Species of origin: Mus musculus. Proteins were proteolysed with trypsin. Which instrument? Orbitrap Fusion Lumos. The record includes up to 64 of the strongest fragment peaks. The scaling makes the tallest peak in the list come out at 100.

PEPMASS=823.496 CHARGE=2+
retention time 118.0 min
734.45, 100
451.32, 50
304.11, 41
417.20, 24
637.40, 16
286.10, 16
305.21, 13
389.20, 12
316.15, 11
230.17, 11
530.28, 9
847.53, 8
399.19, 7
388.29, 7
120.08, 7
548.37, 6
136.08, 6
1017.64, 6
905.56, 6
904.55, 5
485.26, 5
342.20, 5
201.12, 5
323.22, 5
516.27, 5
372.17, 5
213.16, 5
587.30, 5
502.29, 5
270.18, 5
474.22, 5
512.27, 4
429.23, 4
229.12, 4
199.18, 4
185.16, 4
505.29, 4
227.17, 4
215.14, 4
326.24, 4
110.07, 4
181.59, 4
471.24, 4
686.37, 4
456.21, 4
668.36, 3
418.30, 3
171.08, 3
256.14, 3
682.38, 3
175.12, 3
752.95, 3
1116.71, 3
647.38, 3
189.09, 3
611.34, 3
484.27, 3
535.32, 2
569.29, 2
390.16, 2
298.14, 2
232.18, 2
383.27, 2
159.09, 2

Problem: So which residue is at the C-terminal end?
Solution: The residue is lysine (K).

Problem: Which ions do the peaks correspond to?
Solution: 159.09 W immonium, 171.08 b2-H2O, 185.16 IV-CO internal, 189.09 b2, 199.18 LI-CO internal, 201.12 DL-CO internal, 213.16 IV internal, 227.17 LI internal, 229.12 DL internal, 270.18 VLG internal, 286.10 b3-H2O, 298.14 SDL-H2O internal, 304.11 b3, 305.21 cleaved tag, 316.15 SDL internal, 326.24 LIV internal, 342.20 DLI internal, 383.27 IVLG internal, 389.20 a4, 399.19 b4-H2O, 417.20 b4, 429.23 SDLI internal, 451.32 y1, 502.29 a5, 512.27 b5-H2O, 530.28 b5, 611.34 b6-H2O, 637.40 y2, 734.45 y3, 847.53 y4, 904.55 y5, 905.56 y5 isotope, 1017.64 y6, 1116.71 y7

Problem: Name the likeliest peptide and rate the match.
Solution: TSDLIVLGLPWK(tmtpro) 99%

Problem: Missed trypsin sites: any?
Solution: Count: 0.

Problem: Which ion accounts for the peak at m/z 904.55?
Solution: m/z 904.55 is y5: the last 5 residues (GLPWK), charge 1+.

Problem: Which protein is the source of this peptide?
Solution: TAR DNA-binding protein 43 (Tardbp, Q921F2), residues 103 to 114.